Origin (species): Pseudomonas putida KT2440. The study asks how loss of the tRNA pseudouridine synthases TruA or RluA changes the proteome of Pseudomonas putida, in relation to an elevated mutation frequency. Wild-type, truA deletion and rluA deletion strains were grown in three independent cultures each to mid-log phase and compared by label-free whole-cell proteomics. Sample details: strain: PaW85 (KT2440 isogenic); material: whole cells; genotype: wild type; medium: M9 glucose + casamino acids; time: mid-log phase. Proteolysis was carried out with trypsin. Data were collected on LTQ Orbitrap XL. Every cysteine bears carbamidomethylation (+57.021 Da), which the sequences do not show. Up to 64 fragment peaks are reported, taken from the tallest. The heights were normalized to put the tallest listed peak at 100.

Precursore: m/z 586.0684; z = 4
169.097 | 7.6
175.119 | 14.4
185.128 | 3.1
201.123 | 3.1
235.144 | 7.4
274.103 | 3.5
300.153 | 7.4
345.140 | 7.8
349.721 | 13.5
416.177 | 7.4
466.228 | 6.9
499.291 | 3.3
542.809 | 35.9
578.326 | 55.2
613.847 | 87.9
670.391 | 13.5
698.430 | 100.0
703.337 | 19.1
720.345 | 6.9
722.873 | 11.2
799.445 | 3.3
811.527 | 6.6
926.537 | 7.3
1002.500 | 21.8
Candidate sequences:
1) MNKSELIDAIAASADIPKAVAGR: very high
Theoretical neutral mass: 2340.2471 Da | Matched intensity: 90% | Cleavages seen: 11 of 22 | From protein: DNA-binding protein HU-beta (hupB, Q88KI7) | Residues: 1-23 | Order taken from the database: M1-L6, I7-D8, P17-G22
Matched peaks:
ion	m/z
y1	175.119
y7	698.430
y7++	349.721
y8	811.527
y9	926.537
y10++	499.291
y11++	542.809
y12++	578.326
y13++	613.847
y14++	670.391
b6	703.337
b8++	466.228
b9	1002.500
internal AI	185.128
internal SAD	274.103
internal IDA	300.153
internal ASAD	345.140